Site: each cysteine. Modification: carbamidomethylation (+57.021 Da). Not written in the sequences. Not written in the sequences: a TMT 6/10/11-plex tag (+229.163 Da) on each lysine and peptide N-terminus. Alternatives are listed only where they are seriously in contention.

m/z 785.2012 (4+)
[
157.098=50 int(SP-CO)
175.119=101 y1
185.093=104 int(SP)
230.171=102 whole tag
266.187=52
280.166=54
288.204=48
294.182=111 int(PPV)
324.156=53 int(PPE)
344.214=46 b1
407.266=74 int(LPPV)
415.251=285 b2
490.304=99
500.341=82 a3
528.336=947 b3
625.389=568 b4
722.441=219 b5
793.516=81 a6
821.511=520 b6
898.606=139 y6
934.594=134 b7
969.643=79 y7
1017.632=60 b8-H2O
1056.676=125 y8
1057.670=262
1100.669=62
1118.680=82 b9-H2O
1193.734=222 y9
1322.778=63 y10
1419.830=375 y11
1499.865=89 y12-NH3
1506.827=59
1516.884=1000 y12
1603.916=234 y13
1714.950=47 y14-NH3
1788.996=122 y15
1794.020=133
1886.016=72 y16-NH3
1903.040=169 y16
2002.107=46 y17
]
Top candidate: NALPPVLTTVNGQSPPEHSAPAKVVR [very high]
Chemical formula: C134[13C]8H235N37[15N]2O40
Matched intensity: 89%
Cleavages seen: 19 of 25
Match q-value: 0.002
Protein: La-related protein 1 (LARP1, Q6PKG0)
Position in protein: 130-155
Species: Homo sapiens
Observed mass: 3136.776 Da
Residues whose order the peaks leave open: G12-Q13, P21-V25

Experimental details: Species: Homo sapiens. Recorded for this sample: strain: iPSC line with NKX2-1 GFP and SFTPC tdTomato reporters; material: iPSC-derived alveolar epithelial type 2 cells; genotype: doxycycline-inducible KRAS G12D in AAVS1; extract: whole proteome; tmt mix: doxycycline vs vehicle. The peptides result from digestion with trypsin. MS used: Q Exactive HF-X. Fragment peaks have been charge-reduced to 1+ wherever their charge could be determined.